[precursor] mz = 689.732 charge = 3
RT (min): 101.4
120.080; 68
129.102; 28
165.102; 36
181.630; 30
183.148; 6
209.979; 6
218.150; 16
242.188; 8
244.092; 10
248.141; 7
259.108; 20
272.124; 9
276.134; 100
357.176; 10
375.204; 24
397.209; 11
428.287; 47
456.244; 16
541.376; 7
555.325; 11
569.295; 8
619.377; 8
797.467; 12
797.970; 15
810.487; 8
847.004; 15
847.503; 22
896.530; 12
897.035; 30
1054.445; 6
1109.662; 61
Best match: FQVVGDALKPALDTALPIAK, very likely
Modifications: none | Calculated monoisotopic mass: 2066.1776 Da | Observed mass: 2066.174 Da | Termini: one end was not made by the enzyme | Residues the ladder does not order: F1-Q2, G5-L8, P10-A15, P17-I18, A19-K20
Peak annotations: 218.150 = y2, 428.287 = y4, 541.376 = y5, 1109.662 = y11, 555.325 = y11^2+, 619.377 = y12^2+, 797.467 = y16^2+, 847.004 = y17^2+, 896.530 = y18^2+, 276.134 = b2, 375.204 = b3, 129.102 = y1-18, 810.487 = y8-18, 259.108 = b2-17, 248.141 = a2, 242.188 = internal LK, 244.092 = internal GDA, 272.124 = internal VGD, 357.176 = internal GDAL, 397.209 = internal PALD, 569.295 = internal PALDTA, 120.080 = imm. F, 797.970 = y16^2+ iso1, 847.503 = y17^2+ iso1

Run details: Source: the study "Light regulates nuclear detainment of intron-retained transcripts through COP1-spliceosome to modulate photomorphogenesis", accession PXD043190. The sample derives from Arabidopsis thaliana. Sample conditions: genotype: DCS3 overexpression (HA tag); treatment: immunoprecipitation bait DCS3 (HA tag). Proteolysis: trypsin. How were the spectra acquired? On Orbitrap Fusion, using HCD.